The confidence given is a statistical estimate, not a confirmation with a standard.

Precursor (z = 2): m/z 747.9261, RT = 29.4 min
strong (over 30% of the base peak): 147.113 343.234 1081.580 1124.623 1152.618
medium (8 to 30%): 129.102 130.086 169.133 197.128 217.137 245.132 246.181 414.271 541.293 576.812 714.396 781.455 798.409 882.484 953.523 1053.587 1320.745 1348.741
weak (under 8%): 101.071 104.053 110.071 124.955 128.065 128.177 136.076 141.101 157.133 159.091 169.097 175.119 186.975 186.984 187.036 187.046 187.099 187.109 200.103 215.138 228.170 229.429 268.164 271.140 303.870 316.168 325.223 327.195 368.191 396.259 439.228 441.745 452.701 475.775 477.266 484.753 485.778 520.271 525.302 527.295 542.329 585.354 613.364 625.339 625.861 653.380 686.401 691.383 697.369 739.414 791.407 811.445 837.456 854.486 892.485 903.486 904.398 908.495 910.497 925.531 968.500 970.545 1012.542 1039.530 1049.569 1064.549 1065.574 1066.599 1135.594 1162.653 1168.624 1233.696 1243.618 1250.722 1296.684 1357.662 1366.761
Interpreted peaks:
m/z 147.113: y1 +K
m/z 246.181: y2 +V
m/z 343.234: y3 +P
m/z 414.271: y4 +A
m/z 542.329: y5 +Q
m/z 613.364: y6 +A
m/z 781.455: y8 +PA
m/z 910.497: y9 +E
m/z 1066.599: y10 +R
m/z 1250.722: y12 +AL
m/z 625.861: y12^2+
m/z 691.383: y13^2+ +M
m/z 245.132: b2 +LM
m/z 316.168: b3 +A
m/z 585.354: b5 +LR
m/z 714.396: b6 +E
m/z 811.445: b7 +P
m/z 882.484: b8 +A
m/z 441.745: b8^2+
m/z 953.523: b9 +A
m/z 477.266: b9^2+
m/z 1081.580: b10 +Q
m/z 541.293: b10^2+
m/z 1152.618: b11 +A
m/z 576.812: b11^2+
m/z 625.339: b12^2+ +P
m/z 1348.741: b13 +V
m/z 129.102: y1-H2O
m/z 130.086: y1-NH3
m/z 228.170: y2-H2O
m/z 325.223: y3-H2O
m/z 396.259: y4-H2O
m/z 525.302: y5-NH3
m/z 892.485: y9-H2O
m/z 1049.569: y10-NH3
m/z 1162.653: y11-NH3
m/z 1233.696: y12-NH3
m/z 697.369: b6-NH3
m/z 1064.549: b10-NH3
m/z 1135.594: b11-NH3
m/z 217.137: a2
m/z 686.401: a6
m/z 854.486: a8
m/z 925.531: a9
m/z 1053.587: a10
m/z 1124.623: a11
m/z 1320.745: a13
m/z 739.414: precursor-NH3^2+
m/z 141.101: internal-PA-CO
m/z 169.097: internal-PA
m/z 169.133: internal-PV-CO
m/z 197.128: internal-PV
m/z 200.103: internal-AQ
m/z 268.164: internal-APV
m/z 271.140: internal-AAQ
m/z 368.191: internal-PAAQ
m/z 439.228: internal-PAAQA
m/z 101.071: imm. Q
m/z 104.053: imm. M
Ranking:
  LMALREPAAQAPVK 99%
Modifications: none; Calculated monoisotopic mass: 1493.8388 Da; Intensity explained: 86%; Cleavages seen: 13 of 13; Order not shown by the fragments: none

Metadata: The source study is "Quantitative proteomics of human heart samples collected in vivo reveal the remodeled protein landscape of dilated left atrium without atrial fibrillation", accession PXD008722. The sample was prepared from Homo sapiens. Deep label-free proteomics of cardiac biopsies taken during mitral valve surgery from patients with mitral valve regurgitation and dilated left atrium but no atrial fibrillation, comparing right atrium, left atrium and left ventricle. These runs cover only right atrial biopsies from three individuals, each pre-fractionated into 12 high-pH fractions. Conditions of this sample: material: right atrium biopsy; clinical group: mitral valve regurgitation; fraction: 10. Digestion protease: trypsin. Fragmentation: HCD; instrument: Q Exactive.